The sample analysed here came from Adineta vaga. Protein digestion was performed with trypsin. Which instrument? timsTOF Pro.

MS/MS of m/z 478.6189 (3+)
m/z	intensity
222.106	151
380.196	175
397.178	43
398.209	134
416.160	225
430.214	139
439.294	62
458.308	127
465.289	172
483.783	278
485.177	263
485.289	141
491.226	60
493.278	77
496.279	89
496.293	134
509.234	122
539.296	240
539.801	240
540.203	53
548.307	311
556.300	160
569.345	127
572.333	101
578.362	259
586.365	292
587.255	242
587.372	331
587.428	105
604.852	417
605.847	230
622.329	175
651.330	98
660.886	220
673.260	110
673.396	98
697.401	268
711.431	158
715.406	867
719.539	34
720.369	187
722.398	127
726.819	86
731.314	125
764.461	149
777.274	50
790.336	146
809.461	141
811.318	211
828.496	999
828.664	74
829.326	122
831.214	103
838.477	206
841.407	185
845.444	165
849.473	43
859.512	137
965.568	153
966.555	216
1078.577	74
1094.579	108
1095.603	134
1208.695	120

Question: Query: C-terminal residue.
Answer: Arginine, symbol R.

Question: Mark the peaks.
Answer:
y4	458.308
LLEH internal	493.278
EHLE internal	509.234
y9-NH3 2+	539.296
y9-NH3 2+ M+1	539.801
y5-NH3	569.345
y5	586.365
y11 2+	660.886
y6-H2O	697.401
y6	715.406
y7	828.496
y8	965.568
y9	1094.579

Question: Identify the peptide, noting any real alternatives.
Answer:
- LLLEHLEQLVAR (prob. 99%)

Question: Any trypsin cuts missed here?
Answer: None were missed.

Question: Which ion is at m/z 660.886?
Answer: The ion y11 2+ gives the peak at m/z 660.886; it corresponds to the last 11 residues (LLEHLEQLVAR), charge 2+.

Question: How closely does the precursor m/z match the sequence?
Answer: Theoretical m/z = 478.6207, thus error = -3.7 ppm.

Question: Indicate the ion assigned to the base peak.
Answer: Peak m/z 828.496 -> y7: the last 7 residues (LEQLVAR), charge 1+.